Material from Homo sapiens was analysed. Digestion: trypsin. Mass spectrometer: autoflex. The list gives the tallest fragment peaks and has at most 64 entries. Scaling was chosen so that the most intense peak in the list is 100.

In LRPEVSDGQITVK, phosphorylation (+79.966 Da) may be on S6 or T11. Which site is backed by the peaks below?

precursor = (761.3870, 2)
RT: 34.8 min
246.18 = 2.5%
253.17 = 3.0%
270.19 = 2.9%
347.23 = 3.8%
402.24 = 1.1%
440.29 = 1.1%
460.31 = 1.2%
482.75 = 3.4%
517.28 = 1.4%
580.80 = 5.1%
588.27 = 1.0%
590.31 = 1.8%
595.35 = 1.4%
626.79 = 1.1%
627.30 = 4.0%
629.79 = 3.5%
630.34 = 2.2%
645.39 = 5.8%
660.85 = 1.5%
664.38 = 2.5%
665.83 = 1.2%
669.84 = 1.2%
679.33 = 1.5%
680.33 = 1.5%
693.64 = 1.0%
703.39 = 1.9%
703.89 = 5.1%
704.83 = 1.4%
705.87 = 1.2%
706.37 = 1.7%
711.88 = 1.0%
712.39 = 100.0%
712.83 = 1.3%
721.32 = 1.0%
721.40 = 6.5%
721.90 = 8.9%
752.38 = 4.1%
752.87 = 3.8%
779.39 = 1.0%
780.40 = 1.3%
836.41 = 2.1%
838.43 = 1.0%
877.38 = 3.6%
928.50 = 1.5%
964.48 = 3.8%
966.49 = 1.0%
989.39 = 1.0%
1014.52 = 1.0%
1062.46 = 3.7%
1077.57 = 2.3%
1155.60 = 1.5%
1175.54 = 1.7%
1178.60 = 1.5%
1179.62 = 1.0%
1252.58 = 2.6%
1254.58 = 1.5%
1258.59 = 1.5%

Assigned site S6: LRPEVS[+79.9663]DGQITVK. Placement on S6 fits y3 at 347.23, y6 at 645.39 and b9 at 1062.46; placement on T11 does not.

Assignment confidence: high, 99%
Peak assignments: [(246.18, "y2"), (347.23, "y3"), (460.31, "y4"), (645.39, "y6"), (1252.58, "y11"), (626.79, "y11++"), (270.19, "b2"), (595.35, "b5"), (877.38, "b7"), (1062.46, "b9"), (1175.54, "b10"), (588.27, "b10++"), (928.50, "y9-H3PO4"), (253.17, "b2-NH3"), (664.38, "b6-H3PO4"), (779.39, "b7-H3PO4"), (964.48, "b9-H3PO4"), (482.75, "b9-H3PO4++"), (1077.57, "b10-H3PO4"), (1178.60, "b11-H3PO4"), (1258.59, "b11-H2O"), (629.79, "b11-H2O++"), (679.33, "b12-H2O++"), (712.39, "parent-H3PO4++"), (752.38, "parent-H2O++"), (752.87, "parent-NH3++")]